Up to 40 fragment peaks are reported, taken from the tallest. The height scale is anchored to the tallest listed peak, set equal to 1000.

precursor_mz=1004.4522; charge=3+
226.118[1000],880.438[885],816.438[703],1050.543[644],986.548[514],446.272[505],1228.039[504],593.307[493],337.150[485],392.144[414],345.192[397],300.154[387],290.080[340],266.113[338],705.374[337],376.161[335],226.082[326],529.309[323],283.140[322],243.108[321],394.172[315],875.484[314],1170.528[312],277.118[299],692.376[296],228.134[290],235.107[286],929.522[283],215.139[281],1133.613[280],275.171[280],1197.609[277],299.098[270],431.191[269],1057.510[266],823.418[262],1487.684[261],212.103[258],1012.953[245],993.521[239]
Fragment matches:
226.08,b3-NH3
226.12,internal-GPA
228.13,internal-GLG
243.11,b3
283.14,internal-QGP
392.14,internal-FED
394.17,b5-NH3
431.19,internal-PAFD
446.27,y4
529.31,y5-CH4SO
593.31,y5
692.38,y6
816.44,y8-CH4SO
823.42,y7
880.44,y8
929.52,y9-CH4SO
986.55,y10-CH4SO
993.52,y9
1012.95,y17++
1050.54,y10
1133.61,y11-CH4SO
1197.61,y11
ID: GQGPAFDNSLFEDFC[Carbamidomethyl]EFGLGMVM[Oxidation]GNKK
Certainty: high
Modified residues: carbamidomethylation on C15 and oxidation on M23
Molecular formula: C132H195N33O42S3
Precursor error: +1.6 ppm
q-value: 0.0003
Neutral mass: 3010.335 Da
Stretches of unproven order: G1-G3, P4-L10, F11-E16, G24-K27

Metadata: The protease used was trypsin. Acquisition: HCD on Q Exactive.